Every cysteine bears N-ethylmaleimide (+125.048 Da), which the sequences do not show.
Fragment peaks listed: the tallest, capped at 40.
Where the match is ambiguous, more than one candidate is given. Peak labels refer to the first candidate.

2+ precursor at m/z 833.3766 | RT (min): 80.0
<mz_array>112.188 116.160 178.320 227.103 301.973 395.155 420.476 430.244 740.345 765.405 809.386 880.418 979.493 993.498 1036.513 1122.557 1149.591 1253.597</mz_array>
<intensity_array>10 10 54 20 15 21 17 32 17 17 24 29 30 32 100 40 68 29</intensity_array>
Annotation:
430.244	y3
765.405	y6
880.418	y7
993.498	y8
1122.557	y9
1253.597	y10
740.345	y12^2+
395.155	b4-H2O
Hits:
1) EGPEMELDFSTPWK - high
Mods: none
Monoisotopic mass: 1664.7392 Da
Share of listed intensity explained: 39%
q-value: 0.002
Order taken from the database: E1-G2, P3-E4, F9-T11, P12-K14

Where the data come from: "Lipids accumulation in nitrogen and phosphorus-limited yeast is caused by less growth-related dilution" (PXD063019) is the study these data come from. Species in the dataset: Yarrowia lipolytica and Rhodotorula toruloides. Conditions of this sample: strain: IFO0880; material: cells; method: label-free data-dependent acquisition, Orbitrap Fusion Lumos. Proteins were proteolysed with trypsin. Fragmentation type: HCD.